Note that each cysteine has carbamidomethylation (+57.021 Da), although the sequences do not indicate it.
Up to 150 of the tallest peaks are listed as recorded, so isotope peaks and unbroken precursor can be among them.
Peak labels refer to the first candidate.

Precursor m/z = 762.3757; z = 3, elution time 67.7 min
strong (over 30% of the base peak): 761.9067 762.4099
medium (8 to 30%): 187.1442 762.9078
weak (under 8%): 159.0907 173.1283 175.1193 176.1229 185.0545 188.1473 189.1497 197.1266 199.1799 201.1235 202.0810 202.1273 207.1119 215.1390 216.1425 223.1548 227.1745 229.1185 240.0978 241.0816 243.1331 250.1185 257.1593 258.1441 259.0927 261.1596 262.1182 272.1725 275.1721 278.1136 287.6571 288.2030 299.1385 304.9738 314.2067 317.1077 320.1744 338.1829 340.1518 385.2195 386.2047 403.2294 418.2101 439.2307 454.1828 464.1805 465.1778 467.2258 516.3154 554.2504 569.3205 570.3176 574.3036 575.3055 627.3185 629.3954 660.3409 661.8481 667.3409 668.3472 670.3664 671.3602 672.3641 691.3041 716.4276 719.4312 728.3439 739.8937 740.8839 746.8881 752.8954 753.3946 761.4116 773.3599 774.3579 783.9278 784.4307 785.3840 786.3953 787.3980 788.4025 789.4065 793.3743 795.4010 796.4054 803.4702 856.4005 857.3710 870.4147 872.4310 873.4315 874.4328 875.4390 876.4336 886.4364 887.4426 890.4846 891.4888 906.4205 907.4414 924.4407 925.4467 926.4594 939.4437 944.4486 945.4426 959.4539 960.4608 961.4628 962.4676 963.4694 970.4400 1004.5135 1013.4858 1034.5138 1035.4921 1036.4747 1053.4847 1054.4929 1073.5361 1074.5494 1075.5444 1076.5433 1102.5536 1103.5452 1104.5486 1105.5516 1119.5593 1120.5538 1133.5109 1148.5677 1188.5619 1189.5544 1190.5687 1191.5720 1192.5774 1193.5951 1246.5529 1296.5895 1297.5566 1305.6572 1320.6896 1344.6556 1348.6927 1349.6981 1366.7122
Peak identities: 201.1235 -> b2, 1053.4847 -> b9, 173.1283 -> a2, 924.4407 -> b8, 803.4702 -> y7, 554.2504 -> b5, 667.3409 -> b6, 795.4010 -> b7, 1054.4929 -> b9 isotope, 516.3154 -> y4, 1119.5593 -> y10, 716.4276 -> y6, 258.1441 -> y2-NH3, 386.2047 -> y3-NH3, 890.4846 -> y8, 317.1077 -> internal DNS, 385.2195 -> y3-H2O, 314.2067 -> internal SLL, 796.4054 -> b7 isotope, 275.1721 -> y2, 403.2294 -> y3, 338.1829 -> b3, 891.4888 -> y8 isotope, 668.3472 -> b6 isotope, 439.2307 -> b4, 467.2258 -> internal LHTD, 1120.5538 -> y10 isotope, 629.3954 -> y5, 925.4467 -> b8 isotope, 906.4205 -> b8-H2O, 1344.6556 -> y12-NH3, 1148.5677 -> b10-H2O, 320.1744 -> b3-H2O, 202.1273 -> b2 isotope, 257.1593 -> y2-H2O
First choice: SLHTDLQEEIDNSSSLLQQK (very likely, 90%)
Monoisotopic mass: 2284.1183 Da
Error: -5.7 ppm
Intensity explained: 16%
Cleavages seen: 16 of 19
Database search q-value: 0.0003
Protein: CAP-Gly domain-containing protein (DPMN_007146, A0A9D4MVN1)
Species: Dreissena polymorpha
Measured neutral mass: 2284.105 Da

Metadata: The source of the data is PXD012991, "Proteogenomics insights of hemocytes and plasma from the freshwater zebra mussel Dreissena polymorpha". The sample originates from Dreissena polymorpha. For digestion, trypsin was used. The mass spectrometer was Q Exactive.